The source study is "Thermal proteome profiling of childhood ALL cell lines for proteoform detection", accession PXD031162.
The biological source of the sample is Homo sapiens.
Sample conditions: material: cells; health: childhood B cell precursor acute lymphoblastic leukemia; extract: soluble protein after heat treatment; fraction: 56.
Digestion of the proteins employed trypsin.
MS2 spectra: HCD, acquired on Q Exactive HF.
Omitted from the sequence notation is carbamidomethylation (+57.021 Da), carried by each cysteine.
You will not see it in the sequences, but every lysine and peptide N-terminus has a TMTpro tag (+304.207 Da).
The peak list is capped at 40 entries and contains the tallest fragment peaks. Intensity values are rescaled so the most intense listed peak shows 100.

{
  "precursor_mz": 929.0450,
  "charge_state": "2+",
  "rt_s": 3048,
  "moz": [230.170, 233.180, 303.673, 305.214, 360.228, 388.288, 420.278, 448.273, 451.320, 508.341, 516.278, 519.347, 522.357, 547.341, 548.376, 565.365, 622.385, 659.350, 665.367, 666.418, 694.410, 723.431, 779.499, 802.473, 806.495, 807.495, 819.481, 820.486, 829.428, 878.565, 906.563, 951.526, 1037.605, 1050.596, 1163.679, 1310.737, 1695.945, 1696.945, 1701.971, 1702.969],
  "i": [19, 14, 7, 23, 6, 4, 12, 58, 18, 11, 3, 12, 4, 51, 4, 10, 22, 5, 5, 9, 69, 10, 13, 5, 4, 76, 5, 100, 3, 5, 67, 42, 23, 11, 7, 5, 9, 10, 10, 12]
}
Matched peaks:
451.320 → y1
508.341 → y2
565.365 → y3
622.385 → y4
723.431 → y5
820.486 → y6
951.526 → y7
1050.596 → y8
1163.679 → y9
1310.737 → y10
448.273 → b1
547.341 → b2
694.410 → b3
807.495 → b4
906.563 → b5
1037.605 → b6
802.473 → y6-H2O
420.278 → a1
519.347 → a2
666.418 → a3
779.499 → a4
878.565 → a5
360.228 → VFL internal
305.214 → tag ion
Putative IDs:
- E[Methyl]VFLVMPTGGGK (prob. 0.90)
Mods: methylation on E1 | Mass error: +1.5 ppm | Intensity explained: 85% | Backbone bonds with an ion: 11 of 11 | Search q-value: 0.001 | Source protein: ATP-dependent DNA helicase Q1 (RECQL, P46063) | Residues: 108-119 | Organism: Homo sapiens | Order not shown by the fragments: none